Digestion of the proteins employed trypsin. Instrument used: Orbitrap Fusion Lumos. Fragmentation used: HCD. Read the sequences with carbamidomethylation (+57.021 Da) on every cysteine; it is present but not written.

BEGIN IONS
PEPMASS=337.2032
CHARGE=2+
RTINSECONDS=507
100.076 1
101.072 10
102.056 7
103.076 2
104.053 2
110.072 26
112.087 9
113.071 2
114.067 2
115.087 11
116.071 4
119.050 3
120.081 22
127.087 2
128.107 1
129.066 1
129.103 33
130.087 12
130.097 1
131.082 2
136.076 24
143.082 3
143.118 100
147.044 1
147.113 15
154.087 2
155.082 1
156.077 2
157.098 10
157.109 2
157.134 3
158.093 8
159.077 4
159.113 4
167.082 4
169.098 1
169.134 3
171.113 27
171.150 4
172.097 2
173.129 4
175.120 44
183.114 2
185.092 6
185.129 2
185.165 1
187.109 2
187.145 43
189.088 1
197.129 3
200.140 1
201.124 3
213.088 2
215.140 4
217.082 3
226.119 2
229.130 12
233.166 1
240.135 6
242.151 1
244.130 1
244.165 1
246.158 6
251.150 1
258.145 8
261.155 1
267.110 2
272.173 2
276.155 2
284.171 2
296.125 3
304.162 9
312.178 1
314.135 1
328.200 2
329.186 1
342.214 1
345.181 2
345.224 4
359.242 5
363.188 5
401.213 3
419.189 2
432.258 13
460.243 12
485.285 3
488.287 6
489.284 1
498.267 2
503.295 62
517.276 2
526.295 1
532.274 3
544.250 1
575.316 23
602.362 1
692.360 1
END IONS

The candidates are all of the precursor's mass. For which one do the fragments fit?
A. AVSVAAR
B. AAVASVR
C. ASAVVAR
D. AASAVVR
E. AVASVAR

Which one? E, AVASVAR.

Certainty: 99%
Peak assignments:
112.087  imm(R-NH3)
143.118  a2
157.109  y1-H2O
158.093  y1-NH3
171.113  b2
175.120  y1
229.130  y2-NH3
240.135  internal VAS-H2O
242.151  b3
246.158  y2
258.145  internal VAS
328.200  parent-H2O++
329.186  b4
345.224  y3
432.258  y4
485.285  y5-H2O
503.295  y5
602.362  y6